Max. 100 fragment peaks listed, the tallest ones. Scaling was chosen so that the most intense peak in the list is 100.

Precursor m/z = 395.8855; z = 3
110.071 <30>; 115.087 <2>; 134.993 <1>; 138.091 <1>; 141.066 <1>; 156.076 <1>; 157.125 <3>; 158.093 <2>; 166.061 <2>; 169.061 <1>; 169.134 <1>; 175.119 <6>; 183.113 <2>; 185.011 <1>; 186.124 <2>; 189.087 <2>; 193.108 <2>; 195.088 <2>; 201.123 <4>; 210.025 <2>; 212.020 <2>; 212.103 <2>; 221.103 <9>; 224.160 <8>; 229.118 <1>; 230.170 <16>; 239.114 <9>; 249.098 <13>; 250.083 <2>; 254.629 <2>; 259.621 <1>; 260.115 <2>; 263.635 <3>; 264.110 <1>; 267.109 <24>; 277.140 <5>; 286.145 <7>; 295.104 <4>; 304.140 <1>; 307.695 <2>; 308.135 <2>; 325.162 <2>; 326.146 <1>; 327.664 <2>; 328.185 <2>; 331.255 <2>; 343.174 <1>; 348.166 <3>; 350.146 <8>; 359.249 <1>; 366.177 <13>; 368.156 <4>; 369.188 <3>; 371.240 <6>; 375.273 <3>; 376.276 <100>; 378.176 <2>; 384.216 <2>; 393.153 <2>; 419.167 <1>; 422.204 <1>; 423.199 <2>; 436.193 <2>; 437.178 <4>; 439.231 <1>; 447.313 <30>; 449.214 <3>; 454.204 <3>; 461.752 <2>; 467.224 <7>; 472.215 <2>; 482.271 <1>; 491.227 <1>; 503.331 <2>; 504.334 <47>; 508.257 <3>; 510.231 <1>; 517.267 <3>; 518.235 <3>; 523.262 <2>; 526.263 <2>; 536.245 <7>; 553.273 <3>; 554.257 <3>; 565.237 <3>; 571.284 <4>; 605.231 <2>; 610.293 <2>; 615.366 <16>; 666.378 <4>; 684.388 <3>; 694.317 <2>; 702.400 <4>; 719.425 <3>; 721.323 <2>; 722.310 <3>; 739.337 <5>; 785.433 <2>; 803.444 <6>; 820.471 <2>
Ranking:
1) VEHTSQGAK[+229.1629], 99%
Mods: a TMT 6/10/11-plex tag on K9
Calculated mass: 1184.6352 Da
Intensity explained: 72%
Bonds covered: 7 of 8
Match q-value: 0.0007
Order not fixed by the main ion series: V1-E2
Fragment matches: immonium H = 110.071, internal TS = 189.087, a2 = 201.123, internal HT-H2O = 221.103, y2++ = 224.160, b2 = 229.118, whole tag = 230.170, internal HT = 239.114, internal EH-H2O = 249.098, internal EH = 267.109, internal HTS-H2O = 308.135, internal HTS = 326.146, b3-H2O = 348.166, internal EHT-H2O = 350.146, y1-NH3 = 359.249, b3 = 366.177, internal EHT = 368.156, y1 = 376.276, a4 = 439.231, y2 = 447.313, b4-H2O = 449.214, internal HTSQ = 454.204, b4 = 467.224, y3 = 504.334, a5 = 526.263, b5-H2O = 536.245, b5 = 554.257, y4-NH3 = 615.366, y5-NH3 = 702.400, y5 = 719.425, b7-H2O = 721.323, b7-NH3 = 722.310, b7 = 739.337, y6-NH3 = 803.444, y6 = 820.471

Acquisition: Sample organism: Mus musculus. Recorded for this sample: strain: C57BL/6N; sex: male and female mixed in TMT set. The digestion used trypsin. Tandem mass spectra were obtained on Orbitrap Exploris 240 by means of HCD fragmentation.